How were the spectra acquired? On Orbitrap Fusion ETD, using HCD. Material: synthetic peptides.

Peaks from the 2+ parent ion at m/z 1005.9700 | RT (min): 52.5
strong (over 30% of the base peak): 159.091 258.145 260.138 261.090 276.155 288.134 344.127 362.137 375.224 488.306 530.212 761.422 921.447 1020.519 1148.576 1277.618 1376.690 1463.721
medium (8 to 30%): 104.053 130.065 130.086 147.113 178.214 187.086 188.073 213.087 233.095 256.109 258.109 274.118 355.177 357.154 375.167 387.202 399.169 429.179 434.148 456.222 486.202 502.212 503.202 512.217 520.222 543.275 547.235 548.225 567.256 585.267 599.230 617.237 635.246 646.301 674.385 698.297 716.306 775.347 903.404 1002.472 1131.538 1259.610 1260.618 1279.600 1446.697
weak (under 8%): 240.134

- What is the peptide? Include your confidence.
  METWSVEQVC[+57.0215]SWLVEK (prob. 99%)

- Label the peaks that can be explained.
    104.053 imm. M
  130.086 y1-NH3
  147.113 y1
  159.091 imm. W
  233.095 a2
  256.109 internal WS-H2O
  258.109 internal EQ
  258.145 y2-H2O
  260.138 internal TW-CO
  261.090 b2
  274.118 internal WS
  276.155 y2
  288.134 internal TW
  344.127 b3-H2O
  357.154 internal TWS-H2O
  362.137 b3
  375.167 internal TWS
  375.224 y3
  387.202 internal SWL
  434.148 internal C[+57.0215]SW
  488.306 y4
  530.212 b4-H2O
  547.235 internal C[+57.0215]SWL
  617.237 b5-H2O
  635.246 b5
  674.385 y5
  716.306 b6-H2O
  761.422 y6
  921.447 y7
  1020.519 y8
  1131.538 y9-NH3
  1148.576 y9
  1259.610 y10-H2O
  1260.618 y10-H2O 13C
  1277.618 y10
  1376.690 y11
  1446.697 y12-NH3
  1463.721 y12

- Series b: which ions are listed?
  b2, b3 and b5.

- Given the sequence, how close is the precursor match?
  We calculate m/z 1005.9686, so the error is +1.4 ppm.

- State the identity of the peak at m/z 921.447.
  mz=921.447; ion=y7; description=the last 7 residues (CSWLVEK), charge 1+